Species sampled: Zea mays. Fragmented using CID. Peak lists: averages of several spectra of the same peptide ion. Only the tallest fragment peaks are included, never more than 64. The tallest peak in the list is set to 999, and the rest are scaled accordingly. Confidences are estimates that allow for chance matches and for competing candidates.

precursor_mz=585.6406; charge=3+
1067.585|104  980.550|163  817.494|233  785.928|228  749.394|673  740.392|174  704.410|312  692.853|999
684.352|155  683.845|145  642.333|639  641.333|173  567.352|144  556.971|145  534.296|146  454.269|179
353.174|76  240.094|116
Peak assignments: 240.094 (b2-18), 353.174 (b3-18), 454.269 (y4), 534.296 (y9(2+)), 567.352 (y5), 642.333 (y11(2+)), 683.845 (y12-18(2+)), 684.352 (y12-18(2+) iso1), 692.853 (y12(2+)), 704.410 (y6), 740.392 (y13-18(2+)), 749.394 (y13(2+)), 817.494 (y7), 980.550 (y8), 1067.585 (y9)
Peptide matches:
- EQLTDTSYLHIHGLK: 0.99
Monoisotopic mass: 1753.8999 Da | Stretches of unproven order: E1-Q2, D5-T6, H12-K15